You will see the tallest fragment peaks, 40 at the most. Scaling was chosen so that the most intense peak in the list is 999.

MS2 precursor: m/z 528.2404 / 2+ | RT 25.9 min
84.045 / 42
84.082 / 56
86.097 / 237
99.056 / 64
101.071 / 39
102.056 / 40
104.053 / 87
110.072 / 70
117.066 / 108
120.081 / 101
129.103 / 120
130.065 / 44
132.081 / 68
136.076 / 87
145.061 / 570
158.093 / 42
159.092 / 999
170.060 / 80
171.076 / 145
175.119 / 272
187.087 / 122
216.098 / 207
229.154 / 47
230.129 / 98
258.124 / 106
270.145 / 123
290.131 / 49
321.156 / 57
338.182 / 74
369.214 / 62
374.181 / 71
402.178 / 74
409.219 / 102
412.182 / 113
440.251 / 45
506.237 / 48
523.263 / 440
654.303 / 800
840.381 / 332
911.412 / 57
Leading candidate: SGAWMNAYR - very strong
Modifications: none; Molecular formula: C46H66N14O13S; Calculated monoisotopic mass: 1054.4654 Da; Mass error: +0.8 ppm; Measured neutral mass: 1054.466 Da; Residues the ladder does not order: S1-G2
Peak annotations: {"y1 +R": 175.119, "y2 +Y": 338.182, "y3 +A": 409.219, "y4 +N": 523.263, "y5 +M": 654.303, "y6 +W": 840.381, "y7 +A": 911.412, "b2 +SG": 145.061, "b3 +A": 216.098, "b4 +W": 402.178, "y1-NH3": 158.093, "y2-NH3": 321.156, "y4-NH3": 506.237, "y6-NH3²⁺": 412.182, "a2": 117.066, "a4": 374.181, "internal AW-CO": 230.129, "internal AW": 258.124, "M immonium": 104.053, "Y immonium": 136.076, "W immonium": 159.092}

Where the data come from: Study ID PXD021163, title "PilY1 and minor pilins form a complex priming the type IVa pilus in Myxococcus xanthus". Taxon: Myxococcus xanthus DK 1622. Conditions of this sample: strain: DK1622 derivative. Cleaved with trypsin. Acquisition instrument: Q Exactive.